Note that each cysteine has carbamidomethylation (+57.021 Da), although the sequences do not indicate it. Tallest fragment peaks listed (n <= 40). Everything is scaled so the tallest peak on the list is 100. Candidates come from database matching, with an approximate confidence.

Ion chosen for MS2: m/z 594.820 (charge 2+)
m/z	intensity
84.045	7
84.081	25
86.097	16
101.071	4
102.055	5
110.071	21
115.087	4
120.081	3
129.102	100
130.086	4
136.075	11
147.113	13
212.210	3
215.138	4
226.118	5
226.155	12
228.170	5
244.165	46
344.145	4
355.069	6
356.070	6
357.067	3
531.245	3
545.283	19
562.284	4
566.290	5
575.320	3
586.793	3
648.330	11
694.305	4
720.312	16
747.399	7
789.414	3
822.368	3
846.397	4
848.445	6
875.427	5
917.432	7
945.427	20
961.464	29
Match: VKGDVDMSLPK
P(correct): 65%
Other contenders: VKGDMDVTVPK (confidence 30%)
What each peak is under the best match: 84.081 -> imm. K-NH3; 86.097 -> imm. L/I; 129.102 -> y1-H2O; 130.086 -> y1-NH3; 147.113 -> y1; 226.155 -> y2-H2O; 228.170 -> b2; 244.165 -> y2; 545.283 -> y10++; 575.320 -> y5; 789.414 -> y7; 961.464 -> y9
Likely also present: KDTGEYQLTVSNAAGTK/3 at m/z 594.97, with 648.330 -> y7; 694.305 -> b6; 747.399 -> y8; 848.445 -> y9

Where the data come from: Taxon: Mus musculus. Peptides were produced with trypsin as the protease. Acquisition details: instrument Q Exactive HF, fragmentation HCD.